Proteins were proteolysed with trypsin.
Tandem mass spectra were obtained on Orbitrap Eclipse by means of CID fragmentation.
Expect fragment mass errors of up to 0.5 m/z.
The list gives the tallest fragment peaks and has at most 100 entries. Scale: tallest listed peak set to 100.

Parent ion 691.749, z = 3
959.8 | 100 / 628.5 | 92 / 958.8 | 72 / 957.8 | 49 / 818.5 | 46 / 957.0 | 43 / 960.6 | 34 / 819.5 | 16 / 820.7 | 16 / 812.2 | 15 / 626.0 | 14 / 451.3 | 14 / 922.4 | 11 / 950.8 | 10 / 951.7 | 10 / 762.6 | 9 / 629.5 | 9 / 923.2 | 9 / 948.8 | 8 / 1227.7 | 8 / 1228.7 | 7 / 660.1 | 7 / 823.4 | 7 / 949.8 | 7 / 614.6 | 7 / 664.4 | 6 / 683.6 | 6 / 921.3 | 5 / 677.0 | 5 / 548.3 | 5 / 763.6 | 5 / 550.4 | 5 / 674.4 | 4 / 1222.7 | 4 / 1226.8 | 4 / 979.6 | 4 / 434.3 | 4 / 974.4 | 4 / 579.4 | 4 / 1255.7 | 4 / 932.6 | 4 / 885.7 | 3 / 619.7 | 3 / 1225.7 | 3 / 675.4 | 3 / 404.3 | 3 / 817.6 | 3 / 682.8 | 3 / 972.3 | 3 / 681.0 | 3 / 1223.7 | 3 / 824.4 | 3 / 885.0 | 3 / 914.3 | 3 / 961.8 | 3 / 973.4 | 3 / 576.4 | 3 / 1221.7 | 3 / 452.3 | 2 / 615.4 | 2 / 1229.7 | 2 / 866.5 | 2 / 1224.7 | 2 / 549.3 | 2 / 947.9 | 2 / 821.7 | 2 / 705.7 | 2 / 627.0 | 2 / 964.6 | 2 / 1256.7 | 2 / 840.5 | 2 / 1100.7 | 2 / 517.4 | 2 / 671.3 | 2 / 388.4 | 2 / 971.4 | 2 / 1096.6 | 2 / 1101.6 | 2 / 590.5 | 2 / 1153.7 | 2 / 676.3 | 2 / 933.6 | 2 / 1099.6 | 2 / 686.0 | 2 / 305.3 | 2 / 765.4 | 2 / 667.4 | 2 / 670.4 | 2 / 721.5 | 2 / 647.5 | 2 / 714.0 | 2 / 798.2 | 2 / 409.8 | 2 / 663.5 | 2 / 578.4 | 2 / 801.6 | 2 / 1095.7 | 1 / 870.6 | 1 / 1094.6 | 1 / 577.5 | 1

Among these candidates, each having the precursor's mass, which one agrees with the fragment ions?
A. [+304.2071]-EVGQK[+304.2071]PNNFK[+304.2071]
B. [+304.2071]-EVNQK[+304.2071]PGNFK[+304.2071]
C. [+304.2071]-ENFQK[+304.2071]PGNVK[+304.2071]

C
Totals of matched b and y ions: 7 for A, 8 for B and 18 for C.

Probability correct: 99%
Peak assignments:
- b5^2, 628.5
- y5, 818.5
- y5 iso1, 819.5
- b9^2, 812.2
- y6^2, 626.0
- y1, 451.3
- b8^2, 762.6
- b4, 823.4
- y3, 664.4
- b6^2, 677.0
- b2, 548.3
- y2, 550.4
- b5, 1255.7
- b4 iso1, 824.4
- y1 iso1, 452.3
- b2 iso1, 549.3
- b5 iso1, 1256.7